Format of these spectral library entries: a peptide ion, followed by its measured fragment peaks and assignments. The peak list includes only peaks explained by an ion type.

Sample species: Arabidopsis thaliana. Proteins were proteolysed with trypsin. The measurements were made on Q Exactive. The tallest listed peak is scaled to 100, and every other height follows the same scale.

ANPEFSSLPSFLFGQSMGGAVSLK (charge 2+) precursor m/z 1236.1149
{227.1023, 8} internal PE
{347.2284, 5} y3
{374.1698, 9} internal PEF
{412.1794, 3} b4
{461.2006, 5} internal PEFS
{542.2223, 3} b5-NH3
{559.2491, 4} b5
{631.3825, 4} y7
{661.3187, 3} internal PEFSSL
{715.3073, 3} b7-H2O
{813.4194, 3} y16 2+
{828.3853, 9} b8-H2O
{846.3974, 8} b8
{849.4504, 5} y9
{1034.5262, 11} y11
{1181.5941, 11} y12
{1294.6779, 6} y13
{1441.7345, 5} y14
{1528.7867, 6} y15
{1625.8286, 100} y16
{1738.9049, 9} y17
{1825.9302, 11} y18
{1912.9746, 10} y19
Chance of being right: 0.99

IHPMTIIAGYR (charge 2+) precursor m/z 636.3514
{175.1194, 2} y1
{215.1396, 3} internal TI
{223.1555, 8} a2
{251.1503, 29} b2
{330.1482, 2} internal PMT
{395.2065, 1} y3
{466.2458, 2} y4
{511.2790, 3} y9 2+
{570.8039, 7} y10-H2O 2+
{579.3181, 3} y5
{793.4509, 6} y7
{924.5001, 3} y8
{1021.5491, 100} y9
Chance of being right: 0.99